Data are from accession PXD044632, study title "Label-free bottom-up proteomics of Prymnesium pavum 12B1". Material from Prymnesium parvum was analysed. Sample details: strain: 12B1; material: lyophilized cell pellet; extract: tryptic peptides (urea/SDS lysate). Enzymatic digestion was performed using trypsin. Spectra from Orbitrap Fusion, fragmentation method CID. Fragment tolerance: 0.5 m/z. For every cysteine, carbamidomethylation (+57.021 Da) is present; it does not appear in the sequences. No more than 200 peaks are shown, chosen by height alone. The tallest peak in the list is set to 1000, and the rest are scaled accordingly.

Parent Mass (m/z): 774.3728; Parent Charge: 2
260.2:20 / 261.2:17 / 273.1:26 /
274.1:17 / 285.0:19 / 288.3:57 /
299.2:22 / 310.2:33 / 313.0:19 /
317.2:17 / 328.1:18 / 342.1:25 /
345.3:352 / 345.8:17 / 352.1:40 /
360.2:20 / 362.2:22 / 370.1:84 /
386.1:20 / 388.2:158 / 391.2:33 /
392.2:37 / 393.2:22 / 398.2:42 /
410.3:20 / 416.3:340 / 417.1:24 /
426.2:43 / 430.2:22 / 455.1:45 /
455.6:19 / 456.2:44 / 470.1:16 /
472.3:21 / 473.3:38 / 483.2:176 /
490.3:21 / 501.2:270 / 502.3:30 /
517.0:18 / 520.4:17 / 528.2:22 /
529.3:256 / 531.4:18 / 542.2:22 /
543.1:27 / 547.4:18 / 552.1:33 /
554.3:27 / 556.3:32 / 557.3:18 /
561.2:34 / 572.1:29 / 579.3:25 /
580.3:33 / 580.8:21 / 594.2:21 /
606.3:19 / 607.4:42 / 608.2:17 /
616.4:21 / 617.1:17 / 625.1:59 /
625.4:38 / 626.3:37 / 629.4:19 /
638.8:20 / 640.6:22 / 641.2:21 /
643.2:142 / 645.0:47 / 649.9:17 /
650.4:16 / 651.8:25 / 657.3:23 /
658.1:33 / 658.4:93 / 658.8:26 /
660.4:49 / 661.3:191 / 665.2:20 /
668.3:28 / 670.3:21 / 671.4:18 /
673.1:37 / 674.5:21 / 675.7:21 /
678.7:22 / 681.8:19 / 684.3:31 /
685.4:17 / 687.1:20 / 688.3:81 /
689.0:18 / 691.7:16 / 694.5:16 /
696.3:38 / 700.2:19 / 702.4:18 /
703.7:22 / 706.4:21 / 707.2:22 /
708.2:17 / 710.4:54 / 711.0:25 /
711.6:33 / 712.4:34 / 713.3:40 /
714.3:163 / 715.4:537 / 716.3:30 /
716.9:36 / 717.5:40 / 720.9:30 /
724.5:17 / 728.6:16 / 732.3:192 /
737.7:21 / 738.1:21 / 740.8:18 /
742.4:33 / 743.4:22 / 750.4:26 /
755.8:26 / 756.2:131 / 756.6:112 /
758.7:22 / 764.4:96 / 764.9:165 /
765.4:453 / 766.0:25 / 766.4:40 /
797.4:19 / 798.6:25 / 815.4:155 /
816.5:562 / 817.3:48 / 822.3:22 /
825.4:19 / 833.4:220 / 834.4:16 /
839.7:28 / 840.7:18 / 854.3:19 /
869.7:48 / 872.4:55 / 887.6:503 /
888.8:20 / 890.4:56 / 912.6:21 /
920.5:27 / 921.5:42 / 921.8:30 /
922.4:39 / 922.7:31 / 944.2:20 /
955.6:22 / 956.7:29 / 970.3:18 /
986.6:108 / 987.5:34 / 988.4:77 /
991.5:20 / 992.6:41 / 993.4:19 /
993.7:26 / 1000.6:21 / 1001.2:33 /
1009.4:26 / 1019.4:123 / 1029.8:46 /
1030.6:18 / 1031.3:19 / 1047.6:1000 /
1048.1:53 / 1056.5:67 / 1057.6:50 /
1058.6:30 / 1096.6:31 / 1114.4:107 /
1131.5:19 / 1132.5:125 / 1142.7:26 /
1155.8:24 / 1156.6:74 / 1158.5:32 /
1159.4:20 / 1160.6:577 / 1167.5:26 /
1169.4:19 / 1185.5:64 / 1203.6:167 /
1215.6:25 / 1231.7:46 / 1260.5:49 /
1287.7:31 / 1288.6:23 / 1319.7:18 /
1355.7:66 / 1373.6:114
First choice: DGSGALCATGELAGLR, 99%
PTMs: only the fixed ones
Elemental formula: C62H106N20O24S
Theoretical neutral mass: 1546.7410 Da
Explained intensity: 61%
Cleavages seen: 13 of 15
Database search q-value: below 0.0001
Observed mass: 1546.731 Da
Peaks accounted for: 288.3: y2, 299.2: b4-H2O, 345.3: y3, 370.1: b5-H2O, 388.2: b5, 416.3: y4, 473.3: a6, 483.2: b6-H2O, 501.2: b6, 502.3: b6 13C, 529.3: y5, 643.2: b7-H2O, 658.4: y6, 661.3: b7, 688.3: y14++, 714.3: b8-H2O, 715.4: y7, 716.3: y7 13C, 732.3: b8, 765.4: p-H2O++, 815.4: b9-H2O, 816.5: y8, 817.3: y8 13C, 833.4: b9, 834.4: b9 13C, 872.4: b10-H2O, 887.6: y9, 890.4: b10, 1019.4: b11, 1047.6: y10, 1114.4: b12-H2O, 1132.5: b12, 1160.6: y11, 1203.6: b13, 1231.7: y12, 1260.5: b14, 1355.7: b15-H2O, 1373.6: b15